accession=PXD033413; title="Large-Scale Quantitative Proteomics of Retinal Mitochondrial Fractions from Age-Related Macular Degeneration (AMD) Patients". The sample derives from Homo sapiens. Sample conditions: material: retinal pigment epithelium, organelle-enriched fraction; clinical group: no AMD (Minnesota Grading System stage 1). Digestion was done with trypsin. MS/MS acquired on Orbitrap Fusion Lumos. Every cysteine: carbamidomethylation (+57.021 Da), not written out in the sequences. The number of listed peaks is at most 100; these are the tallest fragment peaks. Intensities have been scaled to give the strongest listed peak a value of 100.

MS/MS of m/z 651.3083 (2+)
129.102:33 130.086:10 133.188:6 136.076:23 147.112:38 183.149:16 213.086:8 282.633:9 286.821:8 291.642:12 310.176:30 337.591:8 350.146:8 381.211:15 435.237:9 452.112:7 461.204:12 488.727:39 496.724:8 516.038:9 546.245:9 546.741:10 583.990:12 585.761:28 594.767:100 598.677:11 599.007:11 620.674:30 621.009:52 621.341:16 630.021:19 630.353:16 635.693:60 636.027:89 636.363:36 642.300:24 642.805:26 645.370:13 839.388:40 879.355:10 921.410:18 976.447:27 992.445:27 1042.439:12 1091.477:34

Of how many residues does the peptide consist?
Number of residues: 11.

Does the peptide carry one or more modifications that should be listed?
No modification to report.

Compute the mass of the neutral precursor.
Computed: 1300.602 Da. Method: (m/z − 1.00728) × 2.

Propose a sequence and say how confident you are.
LPDHSENQAYK
Confidence: 0.99

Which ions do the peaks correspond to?
y1 147.11
y2 310.18
y3 381.21
y7 839.39
y8 976.45
y8 2+ 488.73
y9 1091.48
y9 2+ 546.25
y10 2+ 594.77
b8 921.41
b8 2+ 461.20
b9 992.45
b9 2+ 496.72
y1-H2O 129.10
y1-NH3 130.09
y10-H2O 2+ 585.76
a2 183.15
precursor-H2O 2+ 642.30
precursor-NH3 2+ 642.81
internal PD 213.09
internal PDH 350.15
immonium Y 136.08

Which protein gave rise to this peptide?
Interphotoreceptor matrix proteoglycan 1 (IMPG1, Q17R60), residues 749 to 759.

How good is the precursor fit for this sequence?
Theoretical m/z 651.3097; mass error -2.1 ppm.